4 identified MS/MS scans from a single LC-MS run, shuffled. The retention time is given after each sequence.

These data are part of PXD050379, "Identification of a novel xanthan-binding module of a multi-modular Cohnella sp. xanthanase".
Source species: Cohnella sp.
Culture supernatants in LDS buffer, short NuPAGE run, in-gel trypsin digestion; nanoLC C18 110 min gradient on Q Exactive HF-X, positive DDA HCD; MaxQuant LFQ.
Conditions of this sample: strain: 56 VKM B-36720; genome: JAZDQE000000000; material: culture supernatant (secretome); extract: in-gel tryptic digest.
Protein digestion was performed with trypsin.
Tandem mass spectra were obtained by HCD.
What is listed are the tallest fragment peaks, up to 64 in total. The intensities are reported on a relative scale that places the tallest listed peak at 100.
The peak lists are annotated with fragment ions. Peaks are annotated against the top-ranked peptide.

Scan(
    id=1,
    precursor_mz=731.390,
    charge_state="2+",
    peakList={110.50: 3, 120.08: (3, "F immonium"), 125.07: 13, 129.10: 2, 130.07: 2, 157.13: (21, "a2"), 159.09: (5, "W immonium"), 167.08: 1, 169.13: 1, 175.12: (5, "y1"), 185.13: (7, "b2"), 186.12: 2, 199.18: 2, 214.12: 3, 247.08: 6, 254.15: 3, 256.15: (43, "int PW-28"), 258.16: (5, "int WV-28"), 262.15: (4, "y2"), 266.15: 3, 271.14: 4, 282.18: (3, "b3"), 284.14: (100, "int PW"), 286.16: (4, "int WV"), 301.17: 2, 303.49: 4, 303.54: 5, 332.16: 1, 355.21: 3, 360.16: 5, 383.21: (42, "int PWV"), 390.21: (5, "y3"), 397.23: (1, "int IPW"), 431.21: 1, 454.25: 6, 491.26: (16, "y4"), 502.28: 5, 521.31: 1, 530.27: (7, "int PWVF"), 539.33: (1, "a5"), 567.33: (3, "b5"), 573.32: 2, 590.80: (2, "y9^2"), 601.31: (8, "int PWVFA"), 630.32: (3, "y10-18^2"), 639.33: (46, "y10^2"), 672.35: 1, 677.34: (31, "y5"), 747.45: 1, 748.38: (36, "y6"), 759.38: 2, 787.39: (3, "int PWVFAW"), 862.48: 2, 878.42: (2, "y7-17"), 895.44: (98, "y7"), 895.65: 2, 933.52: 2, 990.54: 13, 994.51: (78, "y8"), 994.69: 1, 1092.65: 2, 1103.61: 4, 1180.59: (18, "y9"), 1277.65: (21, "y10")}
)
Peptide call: AIPWVFAWTQSR
P(correct): 0.99
RT (min): 63.6

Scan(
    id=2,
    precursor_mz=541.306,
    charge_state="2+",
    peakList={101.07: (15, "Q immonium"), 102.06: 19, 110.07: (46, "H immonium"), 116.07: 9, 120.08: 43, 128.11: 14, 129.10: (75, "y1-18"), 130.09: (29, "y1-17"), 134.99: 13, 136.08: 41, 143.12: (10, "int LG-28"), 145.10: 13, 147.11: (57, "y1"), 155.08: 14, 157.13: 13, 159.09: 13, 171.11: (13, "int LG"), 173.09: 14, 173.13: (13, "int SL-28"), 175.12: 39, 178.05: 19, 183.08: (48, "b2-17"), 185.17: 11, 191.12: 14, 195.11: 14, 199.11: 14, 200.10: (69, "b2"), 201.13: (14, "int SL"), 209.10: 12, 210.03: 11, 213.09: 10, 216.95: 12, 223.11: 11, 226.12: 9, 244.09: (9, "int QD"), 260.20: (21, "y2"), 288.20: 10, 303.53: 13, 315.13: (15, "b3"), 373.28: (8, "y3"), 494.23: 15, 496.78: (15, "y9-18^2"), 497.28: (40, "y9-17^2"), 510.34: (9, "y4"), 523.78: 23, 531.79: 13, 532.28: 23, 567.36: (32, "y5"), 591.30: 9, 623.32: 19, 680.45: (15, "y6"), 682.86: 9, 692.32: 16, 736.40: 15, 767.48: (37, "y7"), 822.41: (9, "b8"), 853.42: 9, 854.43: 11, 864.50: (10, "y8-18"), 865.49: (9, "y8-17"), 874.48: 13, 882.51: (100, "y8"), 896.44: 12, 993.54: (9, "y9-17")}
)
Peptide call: AQDSLGHLLK
P(correct): 0.99
RT (min): 40.6

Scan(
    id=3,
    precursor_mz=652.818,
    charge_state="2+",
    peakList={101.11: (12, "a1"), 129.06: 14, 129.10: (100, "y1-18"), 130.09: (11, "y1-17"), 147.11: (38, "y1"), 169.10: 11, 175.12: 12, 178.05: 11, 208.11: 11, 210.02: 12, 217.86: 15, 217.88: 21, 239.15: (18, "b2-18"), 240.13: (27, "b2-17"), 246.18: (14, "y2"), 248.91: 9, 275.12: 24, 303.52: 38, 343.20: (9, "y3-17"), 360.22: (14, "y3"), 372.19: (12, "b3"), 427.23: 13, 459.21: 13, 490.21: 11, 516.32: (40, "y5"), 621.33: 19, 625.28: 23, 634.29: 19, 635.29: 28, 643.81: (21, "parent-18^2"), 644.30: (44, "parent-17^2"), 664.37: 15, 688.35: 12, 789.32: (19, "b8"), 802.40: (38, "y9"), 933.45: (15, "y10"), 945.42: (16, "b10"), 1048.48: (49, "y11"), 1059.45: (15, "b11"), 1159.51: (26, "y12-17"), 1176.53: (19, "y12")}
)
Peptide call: KQDMGGGDGVNVK
P(correct): 0.99
RT (min): 25.7

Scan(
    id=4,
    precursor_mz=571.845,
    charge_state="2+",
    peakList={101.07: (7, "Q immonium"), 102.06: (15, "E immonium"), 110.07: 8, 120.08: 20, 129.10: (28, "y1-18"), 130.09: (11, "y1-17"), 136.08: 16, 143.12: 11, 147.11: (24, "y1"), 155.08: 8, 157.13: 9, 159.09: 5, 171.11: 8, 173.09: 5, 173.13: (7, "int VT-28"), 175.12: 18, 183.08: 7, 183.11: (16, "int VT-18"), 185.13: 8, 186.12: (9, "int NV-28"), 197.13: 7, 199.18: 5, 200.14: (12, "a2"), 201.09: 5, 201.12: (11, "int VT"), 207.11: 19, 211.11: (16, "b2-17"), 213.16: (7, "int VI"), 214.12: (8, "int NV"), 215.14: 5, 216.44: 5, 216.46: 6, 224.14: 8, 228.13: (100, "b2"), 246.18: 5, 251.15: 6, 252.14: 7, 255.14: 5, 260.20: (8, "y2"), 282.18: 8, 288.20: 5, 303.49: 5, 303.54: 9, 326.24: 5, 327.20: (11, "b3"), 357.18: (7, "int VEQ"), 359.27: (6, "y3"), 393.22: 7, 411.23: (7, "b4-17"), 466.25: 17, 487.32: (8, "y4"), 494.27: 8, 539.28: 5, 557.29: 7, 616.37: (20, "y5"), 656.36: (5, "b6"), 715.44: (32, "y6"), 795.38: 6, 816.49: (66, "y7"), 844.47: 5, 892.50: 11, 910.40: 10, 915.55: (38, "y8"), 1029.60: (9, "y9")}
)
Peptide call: LNVTVEQVIK
P(correct): 0.99
RT (min): 50.6